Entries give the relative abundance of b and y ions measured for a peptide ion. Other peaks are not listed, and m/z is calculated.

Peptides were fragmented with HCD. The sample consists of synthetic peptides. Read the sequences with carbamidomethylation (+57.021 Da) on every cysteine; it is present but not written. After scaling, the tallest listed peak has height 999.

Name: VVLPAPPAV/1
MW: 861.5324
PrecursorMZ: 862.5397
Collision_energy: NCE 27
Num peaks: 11
199.144 27 b2
286.176 30 y3
312.228 33 b3
383.229 999 y4
409.281 25 b4
454.266 13 y5
480.318 30 b5
551.319 264 y6
577.371 28 b6
664.403 81 y7
745.461 17 b8

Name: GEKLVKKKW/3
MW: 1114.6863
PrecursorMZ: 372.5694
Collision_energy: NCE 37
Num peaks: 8
187.071 249 b2
205.097 360 y1
333.192 999 y2
428.250 859 b4
461.287 586 y3
465.318 170 y7^2+
589.382 435 y4
688.450 305 y5

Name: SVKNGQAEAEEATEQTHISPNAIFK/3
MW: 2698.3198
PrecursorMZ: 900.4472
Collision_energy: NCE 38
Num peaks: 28
147.113 553 y1
187.108 138 b2
294.181 999 y2
315.203 43 b3
407.265 163 y3
429.246 222 b4
443.225 32 b9^2+
478.302 72 y4
486.267 55 b5
513.790 54 y9^2+
592.345 35 y5
614.326 62 b6
685.363 47 b7
689.398 482 y6
776.430 560 y7
814.405 84 b8
885.442 40 b9
889.514 180 y8
943.468 47 y17^2+
962.456 44 b18^2+
1005.972 38 b19^2+
1026.573 199 y9
1111.520 52 b21^2+
1127.621 102 y10
1255.679 49 y11
1384.722 45 y12
1485.770 67 y13
1556.807 40 y14

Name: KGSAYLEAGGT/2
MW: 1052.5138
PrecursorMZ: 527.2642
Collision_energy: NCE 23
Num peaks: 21
120.066 689 y1
177.087 448 y2
186.124 22 b2
234.108 68 y3
273.156 20 b3
305.146 286 y4
310.674 16 b6^2+
344.193 104 b4
375.195 61 b7^2+
410.714 188 b8^2+
434.188 165 y5
439.224 238 b9^2+
467.735 165 b10^2+
507.256 270 b5
547.272 135 y6
620.340 418 b6
710.336 39 y7
749.383 793 b7
820.420 993 b8
877.441 999 b9
934.463 889 b10

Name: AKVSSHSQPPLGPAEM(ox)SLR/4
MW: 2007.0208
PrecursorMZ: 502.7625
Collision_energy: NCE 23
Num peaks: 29
175.119 26 y1
200.139 16 b2
261.639 23 y4^2+
288.203 23 y2
326.160 37 y5^2+
340.514 24 b10^3+
375.235 102 y3
378.208 29 b11^3+
397.216 28 b12^3+
410.205 332 y7^2+
429.567 29 b13^3+
438.716 157 y8^2+
453.246 24 b14^3+
461.741 142 b9^2+
496.260 63 b15^3+
510.267 70 b10^2+
522.270 190 y4
545.272 26 b16^3+
566.809 167 b11^2+
592.311 34 y11^2+
595.320 999 b12^2+
643.846 18 b13^2+
651.313 227 y5
679.365 137 b14^2+
722.350 133 y6
743.886 54 b15^2+
819.403 37 y7
825.421 42 b8
876.424 28 y8

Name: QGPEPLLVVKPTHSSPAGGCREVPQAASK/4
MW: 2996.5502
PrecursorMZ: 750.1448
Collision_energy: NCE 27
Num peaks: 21
147.113 103 y1
186.087 105 b2
234.145 109 y2
412.183 65 b4
580.281 62 y17^3+
601.330 81 y6
646.315 217 y19^3+
689.013 141 y20^3+
714.357 164 y14^2+
722.036 149 y21^3+
755.059 467 y22^3+
757.873 107 y15^2+
792.753 443 y23^3+
801.389 216 y16^2+
830.448 95 y24^3+
862.799 999 y25^3+
869.918 66 y17^2+
938.164 167 y27^3+
957.171 104 y28^3+
968.968 513 y19^2+
1033.016 116 y20^2+

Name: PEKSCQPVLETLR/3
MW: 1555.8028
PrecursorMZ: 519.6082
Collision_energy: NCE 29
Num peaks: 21
175.119 81 y1
227.103 72 b2
288.203 108 y2
301.634 12 b5^2+
316.192 46 y5^2+
355.198 26 b3
365.663 132 b6^2+
389.251 121 y3
414.189 254 b7^2+
414.253 378 y7^2+
442.230 22 b4
463.724 311 b8^2+
518.293 366 y4
558.298 15 y9^2+
602.260 25 b5
631.377 999 y5
665.861 79 y11^2+
730.319 145 b6
730.446 108 y6
827.499 451 y7
926.440 21 b8

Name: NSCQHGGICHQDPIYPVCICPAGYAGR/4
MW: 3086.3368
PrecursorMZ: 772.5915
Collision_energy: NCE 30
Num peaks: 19
175.119 21 y1
303.178 24 y3
346.180 117 y7^2+
426.195 97 y8^2+
466.241 22 y4
523.262 125 y5
562.752 22 y10^2+
594.299 95 y6
691.352 999 y7
697.770 228 b12^2+
746.296 79 b13^2+
802.838 375 b14^2+
851.383 382 y8
884.370 734 b15^2+
964.467 148 y9
982.431 171 b17^2+
1062.446 74 b18^2+
1118.988 26 b19^2+
1124.498 155 y10

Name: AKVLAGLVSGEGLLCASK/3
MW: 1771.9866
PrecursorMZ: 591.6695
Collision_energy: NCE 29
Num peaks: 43
147.113 68 y1
200.139 106 b2
233.110 4 y4^2+
234.145 141 y2
289.652 57 y5^2+
299.208 50 b3
305.182 172 y3
327.221 44 b7^2+
346.194 32 y6^2+
374.705 24 y7^2+
376.755 32 b8^2+
412.292 108 b4
420.271 70 b9^2+
439.226 36 y8^2+
448.782 18 b10^2+
465.213 545 y4
467.737 39 y9^2+
483.329 111 b5
511.253 106 y10^2+
513.303 19 b11^2+
540.350 208 b6
541.814 20 b12^2+
560.787 46 y11^2+
578.297 786 y5
598.356 26 b13^2+
645.840 5 y13^2+
653.434 987 b7
681.358 7 y14^2+
691.381 201 y6
737.900 6 y15^2+
748.402 999 y7
752.503 381 b8
787.435 7 y16^2+
839.535 96 b9
877.445 216 y8
896.556 77 b10
934.466 457 y9
1021.498 693 y10
1025.599 39 b11
1082.620 114 b12
1120.567 46 y11
1195.704 41 b13
1308.789 10 b14

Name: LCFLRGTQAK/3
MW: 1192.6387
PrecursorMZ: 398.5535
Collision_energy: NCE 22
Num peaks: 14
147.113 103 y1
218.150 15 y2
274.122 81 b2
330.693 10 y6^2+
345.691 5 b5^2+
387.235 52 y7^2+
421.190 6 b3
424.726 2 b7^2+
460.769 718 y8^2+
488.755 5 b8^2+
504.278 7 y5
540.785 999 y9^2+
660.379 4 y6
773.463 4 y7

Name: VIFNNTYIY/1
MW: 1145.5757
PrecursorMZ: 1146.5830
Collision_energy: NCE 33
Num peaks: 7
213.160 999 b2
295.165 113 y2
360.228 297 b3
474.271 222 b4
588.314 306 b5
689.362 426 b6
852.425 189 b7